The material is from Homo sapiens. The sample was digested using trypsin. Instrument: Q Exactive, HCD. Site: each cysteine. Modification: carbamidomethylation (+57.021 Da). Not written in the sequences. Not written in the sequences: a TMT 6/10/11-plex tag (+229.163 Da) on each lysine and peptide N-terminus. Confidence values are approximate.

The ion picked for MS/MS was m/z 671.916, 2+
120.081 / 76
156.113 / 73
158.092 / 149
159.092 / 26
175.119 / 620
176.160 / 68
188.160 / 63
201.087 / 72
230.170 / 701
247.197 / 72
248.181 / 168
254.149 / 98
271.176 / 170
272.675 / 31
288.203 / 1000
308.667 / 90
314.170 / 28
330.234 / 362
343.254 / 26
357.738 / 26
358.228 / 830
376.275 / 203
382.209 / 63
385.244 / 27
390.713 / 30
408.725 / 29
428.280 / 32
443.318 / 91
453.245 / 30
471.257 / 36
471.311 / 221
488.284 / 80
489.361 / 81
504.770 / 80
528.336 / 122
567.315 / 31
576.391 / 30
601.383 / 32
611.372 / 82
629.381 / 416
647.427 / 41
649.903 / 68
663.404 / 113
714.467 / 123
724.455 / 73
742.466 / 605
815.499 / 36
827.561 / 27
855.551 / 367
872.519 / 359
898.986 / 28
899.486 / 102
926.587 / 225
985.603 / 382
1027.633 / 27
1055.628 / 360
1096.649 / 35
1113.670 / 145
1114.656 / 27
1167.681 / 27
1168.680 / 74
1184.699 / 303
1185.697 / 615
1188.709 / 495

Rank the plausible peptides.
#1 QIGTLLAELR | secure, 99%

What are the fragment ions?
158.092 [y1-NH3] | 175.119 [y1] | 201.087 [AE internal] | 230.170 [tag ion] | 271.176 [y2-NH3] | 288.203 [y2] | 314.170 [LAE internal] | 330.234 [a1] | 358.228 [b1] | 385.244 [IGTL internal] | 443.318 [a2] | 471.257 [y4-NH3] | 471.311 [b2] | 488.284 [y4] | 528.336 [b3] | 601.383 [a4] | 611.372 [b4-H2O] | 629.381 [b4] | 663.404 [precursor-NH3++] | 714.467 [a5] | 724.455 [b5-H2O] | 742.466 [b5] | 815.499 [y7] | 827.561 [a6] | 855.551 [b6] | 872.519 [y8] | 926.587 [b7] | 985.603 [y9] | 1027.633 [a8] | 1055.628 [b8]

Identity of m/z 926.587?
The ion observed at m/z 926.587 is b7. It represents the first 7 residues (QIGTLLA), charge 1+.